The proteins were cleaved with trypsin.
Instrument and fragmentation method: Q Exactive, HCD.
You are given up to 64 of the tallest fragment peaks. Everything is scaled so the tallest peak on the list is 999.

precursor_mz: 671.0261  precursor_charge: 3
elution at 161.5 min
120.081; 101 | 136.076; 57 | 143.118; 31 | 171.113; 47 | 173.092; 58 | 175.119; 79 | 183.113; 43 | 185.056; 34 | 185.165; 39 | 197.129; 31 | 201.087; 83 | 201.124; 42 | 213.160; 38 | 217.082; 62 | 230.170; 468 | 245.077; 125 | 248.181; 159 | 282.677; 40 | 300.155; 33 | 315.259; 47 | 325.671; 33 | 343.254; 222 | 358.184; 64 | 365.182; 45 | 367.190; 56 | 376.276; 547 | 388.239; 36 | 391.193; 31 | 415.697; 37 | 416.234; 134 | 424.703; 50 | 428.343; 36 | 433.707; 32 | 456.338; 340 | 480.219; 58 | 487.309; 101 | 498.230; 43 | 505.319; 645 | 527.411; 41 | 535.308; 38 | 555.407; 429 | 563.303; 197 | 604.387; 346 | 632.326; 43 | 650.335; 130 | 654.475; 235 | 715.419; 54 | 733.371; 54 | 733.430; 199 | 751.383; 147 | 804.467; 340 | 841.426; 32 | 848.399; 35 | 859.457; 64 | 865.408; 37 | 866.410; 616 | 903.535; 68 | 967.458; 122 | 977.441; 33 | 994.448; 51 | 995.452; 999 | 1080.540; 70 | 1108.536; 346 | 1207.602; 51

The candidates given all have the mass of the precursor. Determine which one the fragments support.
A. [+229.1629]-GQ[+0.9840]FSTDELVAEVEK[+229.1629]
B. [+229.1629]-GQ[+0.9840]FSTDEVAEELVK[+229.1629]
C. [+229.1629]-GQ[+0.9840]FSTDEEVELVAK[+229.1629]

(A)

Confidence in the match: near certain
Labelled peaks:
| m/z | ion |
|---|---|
| 995.452 | b7 |
| 505.319 | y2 |
| 866.410 | b6 |
| 376.276 | y1 |
| 230.170 | whole tag |
| 604.387 | y3 |
| 1108.536 | b8 |
| 804.467 | y5 |
| 733.430 | y4 |
| 563.303 | b3 |
| 751.383 | b5 |
| 416.234 | b2 |
| 650.335 | b4 |
| 245.077 | int. DE |
| 967.458 | a7 |
| 120.081 | imm(F) |
| 487.309 | y2-H2O |
| 201.087 | int. AE |
| 1080.540 | a8 |
| 903.535 | y6 |
| 217.082 | int. TD |
| 173.092 | int. AE-CO |
| 715.419 | y4-H2O |
| 733.371 | b5-H2O |
| 1207.602 | b9 |
| 171.113 | int. VA |
| 632.326 | b4-H2O |
| 185.165 | int. LV-CO |
| 535.308 | a3 |
| 213.160 | int. LV |
| 388.239 | a2 |
| 848.399 | b6-H2O |
| 300.155 | int. VAE |
| 977.441 | b7-H2O |
| 143.118 | int. VA-CO |